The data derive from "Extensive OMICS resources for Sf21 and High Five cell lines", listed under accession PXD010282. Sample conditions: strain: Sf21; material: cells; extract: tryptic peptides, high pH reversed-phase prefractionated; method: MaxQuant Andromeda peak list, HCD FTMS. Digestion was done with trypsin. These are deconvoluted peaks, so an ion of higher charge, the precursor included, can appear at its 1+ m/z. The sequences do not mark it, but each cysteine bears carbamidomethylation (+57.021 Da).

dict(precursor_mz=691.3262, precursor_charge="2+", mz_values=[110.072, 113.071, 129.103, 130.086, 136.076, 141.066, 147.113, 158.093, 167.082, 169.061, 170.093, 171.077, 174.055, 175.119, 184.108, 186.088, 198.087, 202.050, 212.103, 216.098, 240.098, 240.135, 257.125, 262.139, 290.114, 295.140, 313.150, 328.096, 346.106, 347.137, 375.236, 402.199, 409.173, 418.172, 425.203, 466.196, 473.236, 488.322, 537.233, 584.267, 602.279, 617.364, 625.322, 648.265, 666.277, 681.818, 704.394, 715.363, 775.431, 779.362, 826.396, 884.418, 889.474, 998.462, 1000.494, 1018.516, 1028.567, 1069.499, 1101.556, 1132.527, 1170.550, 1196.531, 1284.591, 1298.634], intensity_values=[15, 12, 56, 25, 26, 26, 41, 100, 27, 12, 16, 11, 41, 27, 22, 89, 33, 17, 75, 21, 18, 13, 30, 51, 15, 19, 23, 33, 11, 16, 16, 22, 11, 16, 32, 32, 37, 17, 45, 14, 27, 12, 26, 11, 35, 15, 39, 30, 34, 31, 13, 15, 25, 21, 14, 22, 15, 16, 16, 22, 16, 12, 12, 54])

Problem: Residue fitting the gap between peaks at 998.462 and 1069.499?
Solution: The difference is 71.037, which corresponds to alanine (A), residue mass 71.037.

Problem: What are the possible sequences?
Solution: {"PNTANMQSLYDK": 0.99}

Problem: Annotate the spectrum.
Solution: 129.103 = y1-H2O | 130.086 = y1-NH3 | 136.076 = immonium Y | 147.113 = y1 | 184.108 = a2 | 212.103 = b2 | 262.139 = y2 | 295.140 = b3-H2O | 313.150 = b3 | 347.137 = internal MQS | 425.203 = y3 | 625.322 = y5 | 884.418 = y7 | 998.462 = y8 | 1069.499 = y9 | 1170.550 = y10 | 1284.591 = y11

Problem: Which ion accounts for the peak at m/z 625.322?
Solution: m/z: 625.322 | Ion: y5 | Description: the last 5 residues (SLYDK), charge 1+

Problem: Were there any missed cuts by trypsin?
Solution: None.

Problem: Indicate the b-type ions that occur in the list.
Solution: b2 and b3.